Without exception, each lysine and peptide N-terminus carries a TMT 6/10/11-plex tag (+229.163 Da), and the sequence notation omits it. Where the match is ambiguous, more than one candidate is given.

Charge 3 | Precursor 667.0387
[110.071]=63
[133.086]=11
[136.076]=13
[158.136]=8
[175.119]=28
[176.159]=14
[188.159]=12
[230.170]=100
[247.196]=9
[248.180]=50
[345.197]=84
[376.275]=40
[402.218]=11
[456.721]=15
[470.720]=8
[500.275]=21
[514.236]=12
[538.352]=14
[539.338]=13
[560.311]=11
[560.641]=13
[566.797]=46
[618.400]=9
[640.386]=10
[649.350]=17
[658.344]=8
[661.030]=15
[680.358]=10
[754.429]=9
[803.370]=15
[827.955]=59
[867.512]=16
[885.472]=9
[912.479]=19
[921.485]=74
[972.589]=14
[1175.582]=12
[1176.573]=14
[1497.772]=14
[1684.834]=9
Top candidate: N(deam)GKEEDLNTYK - 0.99
Modified residues: deamidation on N1; Formula: C79[13C]12H146N17[15N]3O29; Theoretical neutral mass: 1998.0878 Da; Error: +3.2 ppm; Bonds covered: 7 of 10; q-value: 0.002; Species: Plasmodium falciparum; Observed mass: 1998.094 Da; Residues whose order the peaks leave open: K3-D6
Peak labels: {"136.076": "Y immonium", "230.170": "tag ion", "345.197": "b(1)", "376.275": "y(1)", "402.218": "b(2)", "500.275": "b(5)-H2O²⁺", "539.338": "y(2)", "566.797": "b(6)²⁺", "640.386": "y(3)", "661.030": "parent-H2O³⁺", "680.358": "b(8)²⁺", "754.429": "y(4)", "827.955": "y(10)²⁺", "867.512": "y(5)"}

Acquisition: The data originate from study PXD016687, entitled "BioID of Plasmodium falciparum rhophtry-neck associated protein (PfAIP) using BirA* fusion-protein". The biological source of the sample is Plasmodium falciparum. Conditions of this sample: material: schizont-infected erythrocytes; genotype: PfAIP-2xFKBP-GFP with mCherry-FRB-BirA* ligase; extract: streptavidin enrichment of biotinylated proteins; method: TMT labelling, nanoLC-MS/MS Q Exactive Plus, positive DDA; mixed samples: rapalog-treated and untreated. The proteins were cleaved with trypsin.